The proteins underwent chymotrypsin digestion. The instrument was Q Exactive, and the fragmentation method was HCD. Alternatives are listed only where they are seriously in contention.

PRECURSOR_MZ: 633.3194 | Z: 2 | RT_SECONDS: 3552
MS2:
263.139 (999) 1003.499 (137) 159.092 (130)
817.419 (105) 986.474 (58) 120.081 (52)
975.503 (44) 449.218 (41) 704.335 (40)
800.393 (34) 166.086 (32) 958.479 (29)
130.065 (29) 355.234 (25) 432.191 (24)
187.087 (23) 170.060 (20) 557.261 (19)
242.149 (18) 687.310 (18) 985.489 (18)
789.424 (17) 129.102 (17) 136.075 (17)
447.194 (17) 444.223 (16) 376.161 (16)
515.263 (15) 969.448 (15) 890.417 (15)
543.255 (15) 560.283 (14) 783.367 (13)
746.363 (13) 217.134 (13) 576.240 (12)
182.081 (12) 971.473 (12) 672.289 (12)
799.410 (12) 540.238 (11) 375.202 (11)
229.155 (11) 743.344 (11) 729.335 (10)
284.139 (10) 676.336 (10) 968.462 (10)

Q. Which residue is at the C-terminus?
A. Phenylalanine [F].

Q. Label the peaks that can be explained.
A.
120.081 F immonium
159.092 W immonium
166.086 y1
263.139 y2
284.139 internal WP
375.202 internal NFL
376.161 internal NNF
449.218 y3
540.238 b5-NH3
557.261 b5
676.336 a6
687.310 b6-NH3
704.335 b6
789.424 a7
799.410 b7-H2O
800.393 b7-NH3
817.419 b7
975.503 a8
985.489 b8-H2O
986.474 b8-NH3
1003.499 b8

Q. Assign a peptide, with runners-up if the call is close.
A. KEANNFLWPF, 99%

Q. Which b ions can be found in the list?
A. b5, b6, b7 and b8.